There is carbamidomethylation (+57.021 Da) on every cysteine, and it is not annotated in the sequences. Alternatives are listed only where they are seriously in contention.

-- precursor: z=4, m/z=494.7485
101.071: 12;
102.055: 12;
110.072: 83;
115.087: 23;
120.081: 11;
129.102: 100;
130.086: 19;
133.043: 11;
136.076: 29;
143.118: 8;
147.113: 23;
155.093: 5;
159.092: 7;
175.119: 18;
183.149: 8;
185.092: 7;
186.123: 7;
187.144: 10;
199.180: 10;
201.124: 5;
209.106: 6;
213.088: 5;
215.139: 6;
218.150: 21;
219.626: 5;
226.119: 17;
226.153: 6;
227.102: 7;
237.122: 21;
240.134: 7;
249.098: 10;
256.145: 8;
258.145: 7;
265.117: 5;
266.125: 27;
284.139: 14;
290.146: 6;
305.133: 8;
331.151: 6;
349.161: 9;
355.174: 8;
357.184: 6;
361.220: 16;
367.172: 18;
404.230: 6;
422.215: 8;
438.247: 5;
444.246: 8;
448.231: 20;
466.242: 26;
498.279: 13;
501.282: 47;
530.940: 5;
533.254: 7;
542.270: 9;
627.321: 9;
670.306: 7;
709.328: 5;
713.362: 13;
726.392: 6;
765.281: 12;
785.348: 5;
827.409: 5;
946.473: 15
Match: CPKPPEIAHGYVEHSVR
Confidence in the match: near certain, 99%
PTMs: only the fixed ones
Chemical formula: C87H134N26O25S
Bond coverage: 10 of 16
Residues whose order the peaks leave open: C1-K3, I7-A8, G10-Y11, S15-V16
Fragment assignments: 102.055 is Imm-E | 110.072 is Imm-H | 133.043 is a1+ | 136.076 is Imm-Y | 175.119 is y1+ | 355.174 is b6++ | 361.220 is y3+ | 466.242 is y12+++ | 498.279 is y4+ | 530.940 is y14+++ | 542.270 is y9++ | 627.321 is y5+ | 709.328 is b6+ | 726.392 is y6+ | 946.473 is y8+
Probable second peptide in the scan: HQTVPQNTGGKNPDPWAK (4+, m/z 494.50): 147.113 is y1+ | 218.150 is y2+ | 266.125 is b2+ | 367.172 is b3+ | 404.230 is y3+ | 501.282 is y4+ | 713.362 is y6+ | 827.409 is y7+

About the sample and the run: Biological source: Homo sapiens. Fragmentation mode: HCD.